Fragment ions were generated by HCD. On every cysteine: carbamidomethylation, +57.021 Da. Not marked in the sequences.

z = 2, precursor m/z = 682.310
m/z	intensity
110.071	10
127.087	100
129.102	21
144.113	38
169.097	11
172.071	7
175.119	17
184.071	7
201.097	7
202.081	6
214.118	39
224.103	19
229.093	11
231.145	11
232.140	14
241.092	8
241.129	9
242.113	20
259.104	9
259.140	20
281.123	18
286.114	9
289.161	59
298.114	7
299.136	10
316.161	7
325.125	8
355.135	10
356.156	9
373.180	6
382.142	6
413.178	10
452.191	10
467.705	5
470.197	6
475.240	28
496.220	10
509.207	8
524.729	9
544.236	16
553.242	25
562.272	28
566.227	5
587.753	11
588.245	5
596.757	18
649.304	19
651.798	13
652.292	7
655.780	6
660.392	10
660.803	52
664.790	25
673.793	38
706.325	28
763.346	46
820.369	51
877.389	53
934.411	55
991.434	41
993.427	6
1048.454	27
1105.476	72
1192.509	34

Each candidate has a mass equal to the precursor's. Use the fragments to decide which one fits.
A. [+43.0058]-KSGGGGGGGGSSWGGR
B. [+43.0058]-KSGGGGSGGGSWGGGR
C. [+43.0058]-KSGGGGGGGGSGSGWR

A, [+43.0058]-KSGGGGGGGGSSWGGR.

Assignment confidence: 99%
Annotation: 1105.476 [y14], 289.161 [y3], 934.411 [y11], 877.389 [y10], 820.369 [y9], 763.346 [y8], 991.434 [y12], 144.113 [a1], 673.793 [precursor-NH3^2+], 1192.509 [y15], 562.272 [y5], 475.240 [y4], 706.325 [y7], 1048.454 [y13], 553.242 [y14^2+], 259.140 [b2], 242.113 [b2-NH3], 649.304 [y6], 596.757 [y15^2+], 175.119 [y1], 544.236 [y14-H2O^2+], 232.140 [y2], 231.145 [a2], 229.093 [int. GGGG], 587.753 [y15-H2O^2+], 413.178 [b5-NH3], 299.136 [b3-NH3], 496.220 [y12^2+], 524.729 [y13^2+], 259.104 [int. SGGG], 241.129 [b2-H2O], 356.156 [b4-NH3], 172.071 [int. GGG], 316.161 [b3], 184.071 [int. SGG-H2O], 373.180 [b4], 470.197 [b6-NH3], 202.081 [int. SGG], 588.245 [y15-NH3^2+], 467.705 [y11^2+]